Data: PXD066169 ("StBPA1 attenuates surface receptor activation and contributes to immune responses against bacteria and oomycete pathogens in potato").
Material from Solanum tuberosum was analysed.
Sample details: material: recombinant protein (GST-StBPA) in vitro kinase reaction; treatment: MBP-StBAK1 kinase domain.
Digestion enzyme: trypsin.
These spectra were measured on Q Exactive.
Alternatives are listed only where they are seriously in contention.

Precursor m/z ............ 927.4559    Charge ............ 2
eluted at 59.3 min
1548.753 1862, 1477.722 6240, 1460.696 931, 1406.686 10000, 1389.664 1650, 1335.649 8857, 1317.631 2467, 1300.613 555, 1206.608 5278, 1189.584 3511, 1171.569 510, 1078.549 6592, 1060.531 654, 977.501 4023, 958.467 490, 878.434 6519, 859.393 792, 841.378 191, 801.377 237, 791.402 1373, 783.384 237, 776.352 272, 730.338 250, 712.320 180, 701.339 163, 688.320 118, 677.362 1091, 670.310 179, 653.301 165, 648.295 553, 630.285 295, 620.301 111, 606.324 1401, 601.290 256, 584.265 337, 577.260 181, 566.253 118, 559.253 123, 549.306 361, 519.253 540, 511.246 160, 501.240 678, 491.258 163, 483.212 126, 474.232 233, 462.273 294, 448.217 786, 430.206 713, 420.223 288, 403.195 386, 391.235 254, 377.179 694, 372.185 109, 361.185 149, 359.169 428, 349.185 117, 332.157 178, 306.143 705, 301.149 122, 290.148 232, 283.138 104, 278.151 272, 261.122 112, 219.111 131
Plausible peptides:
1. SAFAAAEQTVSNAGSAIMK	99%
Mods: none; Chemical formula: C78H128N22O28S; Theoretical neutral mass: 1852.8989 Da; Cleavages seen: 15 of 18; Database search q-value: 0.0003; Observed mass: 1852.897 Da; Residues the ladder does not order: S1-F3, M18-K19
Interpreted peaks:
219.111  AF internal
261.122  y2-NH3
278.151  y2
283.138  VSN-H2O internal
290.148  AFA internal
301.149  VSN internal
306.143  b3
349.185  a4
359.169  b4-H2O
361.185  AFAA internal
372.185  VSNA internal
377.179  b4
391.235  y3
420.223  a5
430.206  b5-H2O
448.217  b5
462.273  y4
491.258  a6
501.240  b6-H2O
519.253  b6
549.306  y5
606.324  y6
620.301  a7
630.285  b7-H2O
648.295  b7
677.362  y7
776.352  b8
791.402  y8
859.393  b9-H2O
878.434  y9
977.501  y10
1060.531  y11-H2O
1078.549  y11
1189.584  y12-NH3
1206.608  y12
1317.631  y13-H2O
1335.649  y13
1389.664  y14-NH3
1406.686  y14
1460.696  y15-NH3
1477.722  y15
1548.753  y16